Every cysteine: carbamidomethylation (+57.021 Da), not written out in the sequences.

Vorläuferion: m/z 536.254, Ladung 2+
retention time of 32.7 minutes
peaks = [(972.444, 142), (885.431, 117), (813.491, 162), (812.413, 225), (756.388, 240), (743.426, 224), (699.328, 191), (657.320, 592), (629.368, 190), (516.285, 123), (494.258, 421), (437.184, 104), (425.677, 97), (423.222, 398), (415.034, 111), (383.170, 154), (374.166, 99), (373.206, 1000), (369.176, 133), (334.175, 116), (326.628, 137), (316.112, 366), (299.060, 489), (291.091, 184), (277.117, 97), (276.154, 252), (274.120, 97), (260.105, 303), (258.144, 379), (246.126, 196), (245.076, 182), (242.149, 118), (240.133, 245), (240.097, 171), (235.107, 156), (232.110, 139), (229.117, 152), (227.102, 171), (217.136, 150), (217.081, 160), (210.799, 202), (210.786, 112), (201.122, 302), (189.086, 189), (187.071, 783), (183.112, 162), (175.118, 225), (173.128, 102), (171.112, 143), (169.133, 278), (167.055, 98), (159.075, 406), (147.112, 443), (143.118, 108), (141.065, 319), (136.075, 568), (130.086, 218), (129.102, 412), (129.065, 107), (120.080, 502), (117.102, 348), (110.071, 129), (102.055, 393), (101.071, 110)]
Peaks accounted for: 187.071 -> b2, 657.320 -> y5, 136.075 -> imm. Y, 120.080 -> imm. F, 147.112 -> y1, 494.258 -> y4, 129.102 -> y1-H2O, 159.075 -> a2, 423.222 -> y3, 102.055 -> imm. E, 258.144 -> y2-H2O, 316.112 -> b3, 276.154 -> y2, 756.388 -> y6, 130.086 -> y1-NH3, 885.431 -> y7, 334.175 -> VYA internal
Interpretation: ADEVYAFEK, probability 99%
Mods: none
Molecular formula: C49H70N10O17
Monoisotopic mass: 1070.4920 Da
Intensity explained: 42%
Bond coverage: 7 of 8
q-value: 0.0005
Source protein: Endothelin-converting enzyme homolog isoform X1 (LOC116305239, A0A6P8IYD3)
Observed mass: 1070.493 Da

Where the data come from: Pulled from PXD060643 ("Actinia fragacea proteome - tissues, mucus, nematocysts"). Source species: Actinia fragacea. Conditions of this sample: extract: SDT buffer protein extract, trypsin digest. Proteolysis: trypsin. Which instrument? Q Exactive HF.